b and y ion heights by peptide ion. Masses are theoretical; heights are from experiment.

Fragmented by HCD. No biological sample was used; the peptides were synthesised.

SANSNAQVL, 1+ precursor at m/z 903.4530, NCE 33
mz: 132.102 intensity: 15 annotation: y1;
mz: 159.076 intensity: 18 annotation: b2;
mz: 231.170 intensity: 8 annotation: y2;
mz: 273.119 intensity: 57 annotation: b3;
mz: 359.229 intensity: 6 annotation: y3;
mz: 360.151 intensity: 29 annotation: b4;
mz: 430.266 intensity: 2 annotation: y4;
mz: 474.194 intensity: 19 annotation: b5;
mz: 545.231 intensity: 100 annotation: b6;
mz: 673.290 intensity: 14 annotation: b7;
mz: 772.358 intensity: 8 annotation: b8

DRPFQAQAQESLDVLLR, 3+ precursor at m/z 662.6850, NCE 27
mz: 175.119 intensity: 15 annotation: y1;
mz: 272.135 intensity: 30 annotation: b2;
mz: 288.203 intensity: 18 annotation: y2;
mz: 322.661 intensity: 26 annotation: b5^2+;
mz: 358.180 intensity: 42 annotation: b6^2+;
mz: 364.737 intensity: 2 annotation: y6^2+;
mz: 401.287 intensity: 27 annotation: y3;
mz: 408.253 intensity: 1 annotation: y7^2+;
mz: 422.209 intensity: 41 annotation: b7^2+;
mz: 457.728 intensity: 57 annotation: b8^2+;
mz: 472.774 intensity: 1 annotation: y8^2+;
mz: 500.355 intensity: 34 annotation: y4;
mz: 516.257 intensity: 18 annotation: b4;
mz: 521.757 intensity: 21 annotation: b9^2+;
mz: 536.803 intensity: 7 annotation: y9^2+;
mz: 586.278 intensity: 27 annotation: b10^2+;
mz: 615.382 intensity: 84 annotation: y5;
mz: 629.794 intensity: 9 annotation: b11^2+;
mz: 636.351 intensity: 1 annotation: y11^2+;
mz: 644.315 intensity: 64 annotation: b5;
mz: 686.336 intensity: 2 annotation: b12^2+;
mz: 715.352 intensity: 52 annotation: b6;
mz: 728.466 intensity: 40 annotation: y6;
mz: 743.850 intensity: 7 annotation: b13^2+;
mz: 793.384 intensity: 3 annotation: b14^2+;
mz: 815.499 intensity: 100 annotation: y7;
mz: 843.411 intensity: 69 annotation: b7;
mz: 849.926 intensity: 3 annotation: b15^2+;
mz: 857.960 intensity: 5 annotation: y15^2+;
mz: 914.448 intensity: 43 annotation: b8;
mz: 944.541 intensity: 84 annotation: y8;
mz: 1042.506 intensity: 17 annotation: b9;
mz: 1072.600 intensity: 37 annotation: y9;
mz: 1143.637 intensity: 32 annotation: y10;
mz: 1171.549 intensity: 5 annotation: b10;
mz: 1258.581 intensity: 3 annotation: b11;
mz: 1271.695 intensity: 3 annotation: y11;
mz: 1342.733 intensity: 2 annotation: y12

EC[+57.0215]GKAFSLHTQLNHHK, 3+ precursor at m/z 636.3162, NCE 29
mz: 147.113 intensity: 67 annotation: y1;
mz: 284.172 intensity: 60 annotation: y2;
mz: 290.081 intensity: 47 annotation: b2;
mz: 421.231 intensity: 13 annotation: y3;
mz: 439.236 intensity: 13 annotation: y7^2+;
mz: 507.765 intensity: 33 annotation: y8^2+;
mz: 515.742 intensity: 20 annotation: b9^2+;
mz: 535.274 intensity: 13 annotation: y4;
mz: 607.823 intensity: 27 annotation: y10^2+;
mz: 648.358 intensity: 27 annotation: y5;
mz: 681.357 intensity: 40 annotation: y11^2+;
mz: 693.302 intensity: 13 annotation: b6;
mz: 716.876 intensity: 100 annotation: y12^2+;
mz: 743.859 intensity: 13 annotation: b13^2+;
mz: 776.416 intensity: 20 annotation: y6;
mz: 780.923 intensity: 20 annotation: y13^2+;
mz: 809.434 intensity: 100 annotation: y14^2+;
mz: 812.388 intensity: 73 annotation: b14^2+;
mz: 877.464 intensity: 87 annotation: y7;
mz: 880.918 intensity: 60 annotation: b15^2+;
mz: 893.419 intensity: 20 annotation: b8;
mz: 1014.523 intensity: 27 annotation: y8

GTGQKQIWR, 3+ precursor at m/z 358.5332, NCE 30
mz: 159.076 intensity: 32 annotation: b2;
mz: 175.119 intensity: 38 annotation: y1;
mz: 237.645 intensity: 5 annotation: y3^2+;
mz: 361.198 intensity: 100 annotation: y2;
mz: 365.722 intensity: 20 annotation: y5^2+;
mz: 458.262 intensity: 38 annotation: y7^2+;
mz: 474.282 intensity: 68 annotation: y3;
mz: 508.785 intensity: 5 annotation: y8^2+;
mz: 600.310 intensity: 10 annotation: b6;
mz: 602.341 intensity: 69 annotation: y4;
mz: 730.436 intensity: 52 annotation: y5

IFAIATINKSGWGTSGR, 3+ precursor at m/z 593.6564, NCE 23
mz: 261.160 intensity: 27 annotation: b2;
mz: 332.197 intensity: 26 annotation: b3;
mz: 420.220 intensity: 2 annotation: y4;
mz: 445.281 intensity: 5 annotation: b4;
mz: 468.238 intensity: 1 annotation: y9^2+;
mz: 477.242 intensity: 8 annotation: y5;
mz: 516.318 intensity: 3 annotation: b5;
mz: 525.260 intensity: 6 annotation: y10^2+;
mz: 581.802 intensity: 8 annotation: y11^2+;
mz: 617.366 intensity: 1 annotation: b6;
mz: 632.326 intensity: 31 annotation: y12^2+;
mz: 663.321 intensity: 2 annotation: y6;
mz: 667.844 intensity: 68 annotation: y13^2+;
mz: 720.342 intensity: 3 annotation: y7;
mz: 724.386 intensity: 32 annotation: y14^2+;
mz: 759.905 intensity: 100 annotation: y15^2+;
mz: 807.374 intensity: 5 annotation: y8;
mz: 833.439 intensity: 18 annotation: y16^2+;
mz: 1049.512 intensity: 1 annotation: y10;
mz: 1116.641 intensity: 2 annotation: b11

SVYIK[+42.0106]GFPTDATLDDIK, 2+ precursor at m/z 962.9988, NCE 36
mz: 147.113 intensity: 15 annotation: y1;
mz: 187.108 intensity: 50 annotation: b2;
mz: 260.197 intensity: 26 annotation: y2;
mz: 350.171 intensity: 88 annotation: b3;
mz: 463.255 intensity: 7 annotation: b4;
mz: 490.251 intensity: 24 annotation: y4;
mz: 603.335 intensity: 24 annotation: y5;
mz: 704.383 intensity: 28 annotation: y6;
mz: 775.420 intensity: 31 annotation: y7;
mz: 890.447 intensity: 13 annotation: y8;
mz: 991.494 intensity: 9 annotation: y9;
mz: 1088.547 intensity: 100 annotation: y10;
mz: 1235.615 intensity: 13 annotation: y11;
mz: 1292.637 intensity: 37 annotation: y12;
mz: 1462.742 intensity: 15 annotation: y13;
mz: 1575.826 intensity: 3 annotation: y14

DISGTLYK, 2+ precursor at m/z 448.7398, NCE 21
mz: 147.113 intensity: 2 annotation: y1;
mz: 229.118 intensity: 27 annotation: b2;
mz: 310.176 intensity: 3 annotation: y2;
mz: 316.150 intensity: 2 annotation: b3;
mz: 391.226 intensity: 1 annotation: y7^2+;
mz: 581.329 intensity: 8 annotation: y5;
mz: 668.361 intensity: 100 annotation: y6

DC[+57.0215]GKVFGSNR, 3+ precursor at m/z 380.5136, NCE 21
mz: 175.119 intensity: 2 annotation: y1;
mz: 188.601 intensity: 3 annotation: y3^2+;
mz: 217.111 intensity: 4 annotation: y4^2+;
mz: 276.065 intensity: 17 annotation: b2;
mz: 289.162 intensity: 5 annotation: y2;
mz: 290.646 intensity: 12 annotation: y5^2+;
mz: 333.086 intensity: 1 annotation: b3;
mz: 354.163 intensity: 3 annotation: b6^2+;
mz: 376.194 intensity: 13 annotation: y3;
mz: 404.227 intensity: 2 annotation: y7^2+;
mz: 432.738 intensity: 100 annotation: y8^2+;
mz: 433.215 intensity: 69 annotation: y4;
mz: 461.181 intensity: 7 annotation: b4;
mz: 483.211 intensity: 4 annotation: b9^2+;
mz: 512.753 intensity: 19 annotation: y9^2+;
mz: 560.250 intensity: 13 annotation: b5;
mz: 580.284 intensity: 30 annotation: y5;
mz: 679.352 intensity: 17 annotation: y6;
mz: 707.318 intensity: 1 annotation: b6

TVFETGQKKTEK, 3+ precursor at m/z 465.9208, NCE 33
mz: 147.113 intensity: 31 annotation: y1;
mz: 201.123 intensity: 29 annotation: b2;
mz: 276.155 intensity: 5 annotation: y2;
mz: 377.203 intensity: 9 annotation: y3;
mz: 409.740 intensity: 5 annotation: y7^2+;
mz: 460.264 intensity: 43 annotation: y8^2+;
mz: 505.298 intensity: 19 annotation: y4;
mz: 524.785 intensity: 21 annotation: y9^2+;
mz: 598.320 intensity: 100 annotation: y10^2+;
mz: 633.393 intensity: 10 annotation: y5;
mz: 647.854 intensity: 5 annotation: y11^2+;
mz: 818.473 intensity: 18 annotation: y7;
mz: 919.521 intensity: 34 annotation: y8;
mz: 1048.563 intensity: 8 annotation: y9

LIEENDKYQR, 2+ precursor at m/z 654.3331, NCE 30
mz: 175.119 intensity: 11 annotation: y1;
mz: 227.175 intensity: 32 annotation: b2;
mz: 303.178 intensity: 7 annotation: y2;
mz: 356.218 intensity: 8 annotation: b3;
mz: 412.206 intensity: 3 annotation: y6^2+;
mz: 466.241 intensity: 14 annotation: y3;
mz: 476.728 intensity: 12 annotation: y7^2+;
mz: 485.261 intensity: 3 annotation: b4;
mz: 541.249 intensity: 61 annotation: y8^2+;
mz: 594.336 intensity: 21 annotation: y4;
mz: 597.791 intensity: 41 annotation: y9^2+;
mz: 709.363 intensity: 12 annotation: y5;
mz: 714.330 intensity: 4 annotation: b6;
mz: 823.406 intensity: 26 annotation: y6;
mz: 952.448 intensity: 30 annotation: y7;
mz: 1081.491 intensity: 100 annotation: y8;
mz: 1194.575 intensity: 6 annotation: y9

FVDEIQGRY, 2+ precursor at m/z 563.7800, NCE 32
mz: 247.144 intensity: 13 annotation: b2;
mz: 362.171 intensity: 8 annotation: b3;
mz: 395.204 intensity: 11 annotation: y3;
mz: 491.214 intensity: 4 annotation: b4;
mz: 523.262 intensity: 22 annotation: y4;
mz: 636.346 intensity: 19 annotation: y5;
mz: 765.389 intensity: 20 annotation: y6;
mz: 880.416 intensity: 100 annotation: y7;
mz: 979.484 intensity: 11 annotation: y8

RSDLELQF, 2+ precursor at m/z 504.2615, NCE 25
mz: 166.086 intensity: 57 annotation: y1;
mz: 294.145 intensity: 11 annotation: y2;
mz: 301.151 intensity: 5 annotation: b5^2+;
mz: 357.693 intensity: 12 annotation: b6^2+;
mz: 359.167 intensity: 3 annotation: b3;
mz: 407.229 intensity: 3 annotation: y3;
mz: 421.722 intensity: 2 annotation: b7^2+;
mz: 472.251 intensity: 11 annotation: b4;
mz: 601.294 intensity: 100 annotation: b5;
mz: 714.378 intensity: 66 annotation: b6;
mz: 842.437 intensity: 57 annotation: b7